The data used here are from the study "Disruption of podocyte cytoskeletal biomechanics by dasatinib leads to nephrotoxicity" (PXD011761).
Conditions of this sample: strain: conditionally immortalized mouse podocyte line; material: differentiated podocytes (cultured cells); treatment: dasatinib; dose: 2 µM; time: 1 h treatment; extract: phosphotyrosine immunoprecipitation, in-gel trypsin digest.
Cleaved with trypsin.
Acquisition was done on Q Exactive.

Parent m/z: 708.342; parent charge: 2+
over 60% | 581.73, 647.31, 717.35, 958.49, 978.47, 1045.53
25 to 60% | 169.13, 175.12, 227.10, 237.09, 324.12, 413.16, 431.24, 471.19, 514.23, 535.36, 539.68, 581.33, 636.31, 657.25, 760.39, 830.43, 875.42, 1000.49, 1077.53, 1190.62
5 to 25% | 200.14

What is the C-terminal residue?
Arginine (R).

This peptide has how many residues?
The peptide has 13 residues.

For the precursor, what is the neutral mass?
Applying (m/z − 1.00728) × 2 yields 1414.669 Da.

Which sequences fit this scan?
SGPESQLNADELR (almost certain, 99%)

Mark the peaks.
175.12,y1
636.31,y11^2
717.35,y6
830.43,y7
958.49,y8
1045.53,y9

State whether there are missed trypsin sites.
None present.

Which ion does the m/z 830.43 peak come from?
m/z 830.43 represents y7, namely the last 7 residues (LNADELR), charge 1+.

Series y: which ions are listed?
y1, y6, y7, y8, y9 and y11.